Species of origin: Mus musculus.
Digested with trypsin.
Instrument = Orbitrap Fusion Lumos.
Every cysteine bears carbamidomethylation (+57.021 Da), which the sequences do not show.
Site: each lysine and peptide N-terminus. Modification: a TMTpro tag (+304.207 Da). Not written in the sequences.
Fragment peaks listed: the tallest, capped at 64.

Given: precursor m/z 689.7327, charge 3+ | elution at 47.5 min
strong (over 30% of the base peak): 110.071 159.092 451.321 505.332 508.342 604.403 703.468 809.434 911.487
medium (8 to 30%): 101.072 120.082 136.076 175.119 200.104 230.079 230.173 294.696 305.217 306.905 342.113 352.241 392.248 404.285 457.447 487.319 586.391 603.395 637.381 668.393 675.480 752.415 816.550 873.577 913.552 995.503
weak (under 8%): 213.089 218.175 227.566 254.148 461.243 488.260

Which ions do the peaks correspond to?
703.468 b4 | 604.403 b3 | 159.092 Imm-W | 505.332 b2 | 451.321 y1 | 508.342 y2 | 809.434 y5 | 404.285 b1 | 101.072 Imm-Q | 816.550 b5 | 873.577 b6 | 305.217 tag ion | 637.381 y3 | 487.319 b2-18 | 752.415 y4 | 586.391 b3-18 | 995.503 y6 | 200.104 int AQ

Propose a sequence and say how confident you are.
VTVVLGAQWGDEGK, probability 0.99

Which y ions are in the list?
y1, y2, y3, y4, y5 and y6.

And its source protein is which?
Adenylosuccinate synthetase isozyme 2 (Adss2, P46664), residues 30 to 43; the same sequence is also encoded elsewhere (other genes: 1).

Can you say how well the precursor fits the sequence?
m/z calculated: 689.7292. Resulting error: +5.1 ppm.

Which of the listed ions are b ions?
b1, b2, b3, b4, b5 and b6.